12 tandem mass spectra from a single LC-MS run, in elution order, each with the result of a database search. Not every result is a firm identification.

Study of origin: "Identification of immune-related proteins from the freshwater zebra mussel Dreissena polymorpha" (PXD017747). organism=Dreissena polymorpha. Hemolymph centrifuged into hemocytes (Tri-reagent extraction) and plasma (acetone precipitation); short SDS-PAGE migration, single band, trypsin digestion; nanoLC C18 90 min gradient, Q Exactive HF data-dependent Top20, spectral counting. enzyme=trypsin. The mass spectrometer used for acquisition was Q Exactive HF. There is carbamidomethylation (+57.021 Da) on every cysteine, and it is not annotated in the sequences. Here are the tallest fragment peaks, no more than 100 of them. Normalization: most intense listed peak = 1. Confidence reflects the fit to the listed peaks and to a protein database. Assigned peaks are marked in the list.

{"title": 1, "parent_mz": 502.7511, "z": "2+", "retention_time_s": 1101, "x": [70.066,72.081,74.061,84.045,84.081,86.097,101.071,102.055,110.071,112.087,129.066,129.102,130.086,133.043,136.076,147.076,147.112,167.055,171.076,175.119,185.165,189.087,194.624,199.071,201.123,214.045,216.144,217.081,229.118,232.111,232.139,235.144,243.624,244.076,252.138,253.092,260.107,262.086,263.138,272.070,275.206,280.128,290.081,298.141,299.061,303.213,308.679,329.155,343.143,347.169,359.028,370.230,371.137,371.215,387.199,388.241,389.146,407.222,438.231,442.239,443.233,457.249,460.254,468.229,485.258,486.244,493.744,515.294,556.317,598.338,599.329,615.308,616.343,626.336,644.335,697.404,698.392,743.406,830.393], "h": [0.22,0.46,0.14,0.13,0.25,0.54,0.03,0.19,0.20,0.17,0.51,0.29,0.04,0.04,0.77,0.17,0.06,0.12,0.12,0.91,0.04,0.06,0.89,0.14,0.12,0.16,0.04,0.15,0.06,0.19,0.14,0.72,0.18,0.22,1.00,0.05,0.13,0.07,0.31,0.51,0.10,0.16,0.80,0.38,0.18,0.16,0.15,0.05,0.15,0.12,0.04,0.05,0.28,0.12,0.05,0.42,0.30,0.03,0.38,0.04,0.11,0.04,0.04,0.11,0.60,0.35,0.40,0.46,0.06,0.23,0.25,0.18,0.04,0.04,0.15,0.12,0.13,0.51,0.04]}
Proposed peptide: not identified
Neutral mass: 1003.488 Da

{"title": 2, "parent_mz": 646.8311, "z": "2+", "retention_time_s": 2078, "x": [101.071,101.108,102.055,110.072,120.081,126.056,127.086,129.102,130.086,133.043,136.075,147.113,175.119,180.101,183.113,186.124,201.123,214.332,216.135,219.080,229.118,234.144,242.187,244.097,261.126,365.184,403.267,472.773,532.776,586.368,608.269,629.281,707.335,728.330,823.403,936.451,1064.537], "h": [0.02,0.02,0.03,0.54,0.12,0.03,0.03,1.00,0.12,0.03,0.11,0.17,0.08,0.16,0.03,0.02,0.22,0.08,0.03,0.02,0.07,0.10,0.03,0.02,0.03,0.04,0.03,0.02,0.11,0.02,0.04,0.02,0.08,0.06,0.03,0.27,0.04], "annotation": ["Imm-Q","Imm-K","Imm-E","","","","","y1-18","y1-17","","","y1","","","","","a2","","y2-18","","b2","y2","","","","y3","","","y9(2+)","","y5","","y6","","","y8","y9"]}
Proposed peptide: DLKTQVNEMSK - 0.98
Mass error: +2.7 ppm | Neutral mass: 1291.648 Da | Order not shown by the fragments: D1-L2, T4-Q5, N7-E8

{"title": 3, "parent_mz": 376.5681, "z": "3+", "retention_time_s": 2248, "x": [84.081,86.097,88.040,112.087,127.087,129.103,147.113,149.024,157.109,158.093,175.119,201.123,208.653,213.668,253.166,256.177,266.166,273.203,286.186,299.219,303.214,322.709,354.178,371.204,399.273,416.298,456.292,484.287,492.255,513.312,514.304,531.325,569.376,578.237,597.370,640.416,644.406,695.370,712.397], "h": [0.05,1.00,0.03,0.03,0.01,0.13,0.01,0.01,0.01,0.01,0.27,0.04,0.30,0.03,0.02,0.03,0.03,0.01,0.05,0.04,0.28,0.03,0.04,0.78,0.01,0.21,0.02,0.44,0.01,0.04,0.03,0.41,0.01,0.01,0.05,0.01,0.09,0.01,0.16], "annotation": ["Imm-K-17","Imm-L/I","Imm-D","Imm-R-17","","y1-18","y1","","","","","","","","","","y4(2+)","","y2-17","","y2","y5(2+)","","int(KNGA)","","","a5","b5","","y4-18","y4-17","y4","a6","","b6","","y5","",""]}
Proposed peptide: LKNGAIIDRK - 0.60; or LKNGAIDIRK - 0.10
These differ by one swap of neighbours.
Neutral mass: 1126.682 Da

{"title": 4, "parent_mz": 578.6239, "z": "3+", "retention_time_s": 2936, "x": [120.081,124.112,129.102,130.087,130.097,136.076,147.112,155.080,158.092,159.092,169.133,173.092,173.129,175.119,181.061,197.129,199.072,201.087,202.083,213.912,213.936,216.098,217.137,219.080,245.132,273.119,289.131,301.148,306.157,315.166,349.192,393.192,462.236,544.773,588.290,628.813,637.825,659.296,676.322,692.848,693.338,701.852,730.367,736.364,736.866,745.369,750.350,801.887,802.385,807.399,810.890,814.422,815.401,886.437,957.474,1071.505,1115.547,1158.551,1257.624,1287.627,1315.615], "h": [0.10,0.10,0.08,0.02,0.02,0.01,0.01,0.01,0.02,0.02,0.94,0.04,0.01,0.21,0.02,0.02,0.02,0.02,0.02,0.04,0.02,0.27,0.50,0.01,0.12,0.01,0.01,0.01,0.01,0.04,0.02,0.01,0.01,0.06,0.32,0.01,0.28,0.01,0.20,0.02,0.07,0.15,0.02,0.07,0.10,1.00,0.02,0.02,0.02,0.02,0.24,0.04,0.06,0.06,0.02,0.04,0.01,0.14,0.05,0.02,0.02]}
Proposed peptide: unidentified
Neutral mass: 1732.850 Da

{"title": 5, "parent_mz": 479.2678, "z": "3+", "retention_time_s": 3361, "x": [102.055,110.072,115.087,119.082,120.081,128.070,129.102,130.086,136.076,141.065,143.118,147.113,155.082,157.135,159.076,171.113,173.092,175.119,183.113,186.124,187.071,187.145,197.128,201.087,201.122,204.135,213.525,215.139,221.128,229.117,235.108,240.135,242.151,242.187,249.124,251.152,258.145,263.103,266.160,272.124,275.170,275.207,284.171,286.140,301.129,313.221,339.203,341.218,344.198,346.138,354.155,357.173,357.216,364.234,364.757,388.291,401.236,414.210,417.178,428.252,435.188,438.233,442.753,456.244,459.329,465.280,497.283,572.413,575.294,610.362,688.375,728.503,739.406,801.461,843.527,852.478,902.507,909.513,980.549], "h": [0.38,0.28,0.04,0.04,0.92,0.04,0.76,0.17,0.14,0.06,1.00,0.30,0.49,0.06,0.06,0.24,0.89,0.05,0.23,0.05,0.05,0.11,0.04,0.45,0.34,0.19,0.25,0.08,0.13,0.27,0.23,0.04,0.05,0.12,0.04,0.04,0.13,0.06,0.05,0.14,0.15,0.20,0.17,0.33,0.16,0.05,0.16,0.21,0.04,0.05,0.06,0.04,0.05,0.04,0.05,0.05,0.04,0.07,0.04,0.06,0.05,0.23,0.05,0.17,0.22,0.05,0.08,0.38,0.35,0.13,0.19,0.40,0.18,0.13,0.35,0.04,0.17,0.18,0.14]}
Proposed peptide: no reliable match
Neutral mass: 1434.782 Da
Seems to contain ions of: AEADFTLIHYAGK (3+), giving y1 147.113, b2 201.087, y2 204.135, b3 272.124, y3 275.170, y4 438.233, y5 575.294, y6 688.375, y7 801.461, y8 902.507

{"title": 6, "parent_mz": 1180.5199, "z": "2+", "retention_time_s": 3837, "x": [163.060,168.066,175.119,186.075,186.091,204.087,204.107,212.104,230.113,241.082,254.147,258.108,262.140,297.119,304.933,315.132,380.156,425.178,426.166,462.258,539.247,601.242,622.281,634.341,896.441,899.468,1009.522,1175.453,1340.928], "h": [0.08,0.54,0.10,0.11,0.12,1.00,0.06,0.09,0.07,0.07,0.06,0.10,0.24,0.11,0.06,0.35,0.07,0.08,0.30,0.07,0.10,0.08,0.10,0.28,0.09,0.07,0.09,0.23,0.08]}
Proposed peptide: none found
Neutral mass: 2359.025 Da

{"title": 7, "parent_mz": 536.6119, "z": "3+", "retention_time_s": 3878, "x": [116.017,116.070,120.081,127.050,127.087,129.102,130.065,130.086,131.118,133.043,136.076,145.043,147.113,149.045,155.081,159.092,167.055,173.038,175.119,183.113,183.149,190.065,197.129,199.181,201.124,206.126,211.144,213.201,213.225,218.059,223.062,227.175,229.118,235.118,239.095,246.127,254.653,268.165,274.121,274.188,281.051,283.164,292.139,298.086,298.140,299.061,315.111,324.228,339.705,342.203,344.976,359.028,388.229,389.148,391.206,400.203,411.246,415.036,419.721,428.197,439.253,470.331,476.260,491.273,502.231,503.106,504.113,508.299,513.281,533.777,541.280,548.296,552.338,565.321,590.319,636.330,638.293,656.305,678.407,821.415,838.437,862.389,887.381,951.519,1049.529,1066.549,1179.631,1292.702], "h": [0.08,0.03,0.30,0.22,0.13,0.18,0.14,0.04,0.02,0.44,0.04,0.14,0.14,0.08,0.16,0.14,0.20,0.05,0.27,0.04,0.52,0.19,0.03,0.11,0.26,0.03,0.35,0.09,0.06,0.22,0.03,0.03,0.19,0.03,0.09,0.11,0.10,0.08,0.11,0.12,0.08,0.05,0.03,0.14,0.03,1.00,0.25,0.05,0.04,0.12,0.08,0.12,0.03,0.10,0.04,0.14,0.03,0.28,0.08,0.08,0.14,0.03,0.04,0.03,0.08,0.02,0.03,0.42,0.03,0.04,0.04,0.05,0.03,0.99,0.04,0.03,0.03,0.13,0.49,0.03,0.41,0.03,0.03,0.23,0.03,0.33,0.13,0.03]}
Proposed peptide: no confident match
Neutral mass: 1606.814 Da

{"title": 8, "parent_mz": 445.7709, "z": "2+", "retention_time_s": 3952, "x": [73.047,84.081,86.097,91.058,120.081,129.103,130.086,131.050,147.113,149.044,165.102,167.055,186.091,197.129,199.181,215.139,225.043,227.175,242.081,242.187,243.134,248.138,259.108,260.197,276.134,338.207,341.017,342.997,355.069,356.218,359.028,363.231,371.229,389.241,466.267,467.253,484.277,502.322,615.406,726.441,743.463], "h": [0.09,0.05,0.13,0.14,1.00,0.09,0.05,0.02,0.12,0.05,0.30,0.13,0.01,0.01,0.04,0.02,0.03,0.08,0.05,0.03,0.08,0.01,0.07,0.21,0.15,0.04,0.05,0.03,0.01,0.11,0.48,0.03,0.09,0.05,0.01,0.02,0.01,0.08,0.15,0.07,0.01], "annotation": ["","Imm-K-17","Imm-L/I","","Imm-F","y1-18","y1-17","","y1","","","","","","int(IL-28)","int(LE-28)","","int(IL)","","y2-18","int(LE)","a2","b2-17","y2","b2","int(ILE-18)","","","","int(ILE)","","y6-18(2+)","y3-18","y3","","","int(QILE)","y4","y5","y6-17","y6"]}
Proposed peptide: FQILELK - 0.95
Mass error: -0.1 ppm | Neutral mass: 889.527 Da | Order not shown by the fragments: none

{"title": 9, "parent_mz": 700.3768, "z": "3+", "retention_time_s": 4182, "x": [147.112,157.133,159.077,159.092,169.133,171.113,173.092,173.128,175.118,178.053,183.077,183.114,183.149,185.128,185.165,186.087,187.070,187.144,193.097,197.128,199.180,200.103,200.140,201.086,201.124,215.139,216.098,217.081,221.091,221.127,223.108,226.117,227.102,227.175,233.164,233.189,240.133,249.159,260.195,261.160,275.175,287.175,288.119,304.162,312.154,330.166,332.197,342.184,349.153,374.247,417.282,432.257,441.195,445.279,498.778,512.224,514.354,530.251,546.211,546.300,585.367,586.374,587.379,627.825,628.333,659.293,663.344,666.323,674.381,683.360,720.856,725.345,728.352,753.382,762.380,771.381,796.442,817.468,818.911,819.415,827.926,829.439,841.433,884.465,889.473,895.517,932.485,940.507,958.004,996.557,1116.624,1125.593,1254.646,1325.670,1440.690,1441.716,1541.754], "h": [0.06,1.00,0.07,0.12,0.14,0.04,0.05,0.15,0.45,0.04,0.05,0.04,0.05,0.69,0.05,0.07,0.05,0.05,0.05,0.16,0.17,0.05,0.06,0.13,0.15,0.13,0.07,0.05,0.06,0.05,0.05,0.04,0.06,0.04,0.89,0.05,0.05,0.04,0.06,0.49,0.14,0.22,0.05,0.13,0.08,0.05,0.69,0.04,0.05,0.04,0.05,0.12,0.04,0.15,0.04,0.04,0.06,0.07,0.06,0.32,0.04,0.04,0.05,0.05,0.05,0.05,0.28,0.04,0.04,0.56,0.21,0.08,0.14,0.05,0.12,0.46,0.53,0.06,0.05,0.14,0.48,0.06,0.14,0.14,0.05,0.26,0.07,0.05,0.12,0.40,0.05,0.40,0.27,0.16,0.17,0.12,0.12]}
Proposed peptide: no confident match
Neutral mass: 2098.109 Da

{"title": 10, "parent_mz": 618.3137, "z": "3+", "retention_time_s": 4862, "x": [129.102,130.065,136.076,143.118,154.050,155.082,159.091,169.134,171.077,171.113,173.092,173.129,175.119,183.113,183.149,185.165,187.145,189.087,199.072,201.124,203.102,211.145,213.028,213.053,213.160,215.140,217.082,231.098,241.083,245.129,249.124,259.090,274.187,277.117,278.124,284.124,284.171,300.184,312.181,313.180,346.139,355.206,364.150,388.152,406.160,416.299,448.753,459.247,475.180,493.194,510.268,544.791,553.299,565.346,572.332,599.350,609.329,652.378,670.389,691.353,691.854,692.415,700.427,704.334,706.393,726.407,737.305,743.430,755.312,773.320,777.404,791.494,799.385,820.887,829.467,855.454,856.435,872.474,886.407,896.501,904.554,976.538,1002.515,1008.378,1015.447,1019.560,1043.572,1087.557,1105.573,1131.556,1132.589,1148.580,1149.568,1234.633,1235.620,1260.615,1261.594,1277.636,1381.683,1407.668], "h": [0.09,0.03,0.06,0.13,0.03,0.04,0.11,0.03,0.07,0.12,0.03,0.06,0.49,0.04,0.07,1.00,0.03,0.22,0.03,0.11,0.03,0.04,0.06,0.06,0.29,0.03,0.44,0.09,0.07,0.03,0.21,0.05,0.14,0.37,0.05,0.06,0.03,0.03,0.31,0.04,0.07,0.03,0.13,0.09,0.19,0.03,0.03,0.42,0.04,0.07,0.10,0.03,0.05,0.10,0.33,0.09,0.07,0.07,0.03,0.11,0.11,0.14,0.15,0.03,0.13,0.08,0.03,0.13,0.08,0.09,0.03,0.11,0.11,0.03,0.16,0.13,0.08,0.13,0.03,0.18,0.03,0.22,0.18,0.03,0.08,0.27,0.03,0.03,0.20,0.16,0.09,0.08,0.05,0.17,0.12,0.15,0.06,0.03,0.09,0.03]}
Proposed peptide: unknown
Neutral mass: 1851.919 Da

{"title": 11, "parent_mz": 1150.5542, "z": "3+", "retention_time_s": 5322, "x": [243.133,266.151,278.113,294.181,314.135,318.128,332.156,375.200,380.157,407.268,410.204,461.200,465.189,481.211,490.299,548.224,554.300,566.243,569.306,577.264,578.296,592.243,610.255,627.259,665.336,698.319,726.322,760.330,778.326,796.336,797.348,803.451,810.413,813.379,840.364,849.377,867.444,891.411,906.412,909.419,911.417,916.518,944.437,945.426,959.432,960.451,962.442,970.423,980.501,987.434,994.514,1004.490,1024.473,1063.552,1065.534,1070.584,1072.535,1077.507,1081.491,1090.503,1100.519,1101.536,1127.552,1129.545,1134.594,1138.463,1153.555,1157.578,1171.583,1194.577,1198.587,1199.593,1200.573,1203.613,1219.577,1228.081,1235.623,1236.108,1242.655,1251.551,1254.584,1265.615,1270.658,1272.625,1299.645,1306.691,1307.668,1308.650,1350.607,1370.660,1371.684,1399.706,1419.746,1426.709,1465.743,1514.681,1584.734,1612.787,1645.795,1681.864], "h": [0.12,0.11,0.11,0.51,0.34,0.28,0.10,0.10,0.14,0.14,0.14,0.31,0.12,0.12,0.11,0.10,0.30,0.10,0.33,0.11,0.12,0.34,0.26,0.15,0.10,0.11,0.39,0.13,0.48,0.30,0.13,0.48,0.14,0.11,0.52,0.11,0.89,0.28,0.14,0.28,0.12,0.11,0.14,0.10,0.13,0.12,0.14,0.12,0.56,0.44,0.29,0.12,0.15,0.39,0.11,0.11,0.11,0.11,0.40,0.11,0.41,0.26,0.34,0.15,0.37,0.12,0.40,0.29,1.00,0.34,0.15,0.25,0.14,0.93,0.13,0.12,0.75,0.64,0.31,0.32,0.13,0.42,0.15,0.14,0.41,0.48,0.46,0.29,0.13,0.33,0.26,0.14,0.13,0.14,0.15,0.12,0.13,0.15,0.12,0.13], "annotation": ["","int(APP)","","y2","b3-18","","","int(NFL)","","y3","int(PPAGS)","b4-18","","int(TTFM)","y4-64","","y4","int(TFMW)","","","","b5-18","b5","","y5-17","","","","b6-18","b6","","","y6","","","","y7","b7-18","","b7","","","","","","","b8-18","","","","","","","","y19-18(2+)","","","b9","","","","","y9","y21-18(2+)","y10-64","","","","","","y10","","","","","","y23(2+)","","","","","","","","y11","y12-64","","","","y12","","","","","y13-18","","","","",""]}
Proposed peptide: ETTFMWIAPPAGSGCVNFLATAM(+15.99)LGQQM(+15.99)LFK - 0.90
Mass error: +2.3 ppm | Neutral mass: 3448.641 Da | Order not shown by the fragments: E1-M5, P10-L19, M23-L24, F30-K31

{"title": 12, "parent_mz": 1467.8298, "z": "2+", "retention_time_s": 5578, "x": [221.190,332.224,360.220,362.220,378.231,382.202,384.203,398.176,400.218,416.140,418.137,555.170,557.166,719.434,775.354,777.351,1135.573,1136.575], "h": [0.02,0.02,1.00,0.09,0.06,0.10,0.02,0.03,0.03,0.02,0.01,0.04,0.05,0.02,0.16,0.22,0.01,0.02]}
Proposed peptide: not identified
Neutral mass: 2933.645 Da